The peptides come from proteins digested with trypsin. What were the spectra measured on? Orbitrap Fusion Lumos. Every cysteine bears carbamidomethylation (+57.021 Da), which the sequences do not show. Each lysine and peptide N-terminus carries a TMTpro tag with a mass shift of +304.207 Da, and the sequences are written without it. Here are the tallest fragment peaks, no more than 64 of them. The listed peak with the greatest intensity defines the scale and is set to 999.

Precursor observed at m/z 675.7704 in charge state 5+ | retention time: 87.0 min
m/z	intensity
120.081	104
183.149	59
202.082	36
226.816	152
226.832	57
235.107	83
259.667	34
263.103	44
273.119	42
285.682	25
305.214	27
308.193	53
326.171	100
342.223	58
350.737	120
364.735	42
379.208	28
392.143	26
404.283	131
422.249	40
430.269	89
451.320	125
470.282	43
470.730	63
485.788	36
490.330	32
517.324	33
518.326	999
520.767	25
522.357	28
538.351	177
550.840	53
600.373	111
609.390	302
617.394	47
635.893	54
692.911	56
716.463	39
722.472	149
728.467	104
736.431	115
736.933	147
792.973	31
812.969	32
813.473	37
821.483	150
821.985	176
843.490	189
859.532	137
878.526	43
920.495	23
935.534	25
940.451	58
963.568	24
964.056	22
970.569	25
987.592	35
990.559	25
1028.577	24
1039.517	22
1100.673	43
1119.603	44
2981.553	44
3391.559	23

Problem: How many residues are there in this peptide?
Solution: Residues: 26.

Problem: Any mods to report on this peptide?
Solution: No, none to report.

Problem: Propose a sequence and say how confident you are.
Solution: VNPIDFENSEGNLGLSNAVLQHLASK
Probability: 99%

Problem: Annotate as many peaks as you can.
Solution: immonium F = 120.081, int. NS = 202.082, int. DF-CO = 235.107, int. DF = 263.103, int. SNA = 273.119, intact tag = 305.214, int. PID = 326.171, int. LQH = 379.208, int. DFE = 392.143, b1 = 404.283, y5 2+ = 430.269, y1 = 451.320, y6-NH3 2+ = 485.788, a2 = 490.330, b2 = 518.326, y2 = 538.351, y7 2+ = 550.840, y8 2+ = 600.373, y3 = 609.390, y9 2+ = 635.893, y10 2+ = 692.911, y4 = 722.472, b4 = 728.467, y11 2+ = 736.431, y11 2+ isotope = 736.933, y12 2+ = 792.973, y13-NH3 2+ = 812.969, y13-NH3 2+ isotope = 813.473, y13 2+ = 821.483, y13 2+ isotope = 821.985, b5 = 843.490, y5 = 859.532, y6-NH3 = 970.569, y6 = 987.592, b6 = 990.559, y7 = 1100.673, b7 = 1119.603

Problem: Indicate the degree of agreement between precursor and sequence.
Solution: Theoretical m/z = 675.7698, thus error = +0.9 ppm.

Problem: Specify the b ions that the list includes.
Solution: b1, b2, b4, b5, b6 and b7.

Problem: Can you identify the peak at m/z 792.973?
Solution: Identity of m/z 792.973: y12 2+ - the last 12 residues (LSNAVLQHLASK), charge 2+.

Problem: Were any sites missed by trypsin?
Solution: The peptide contains none.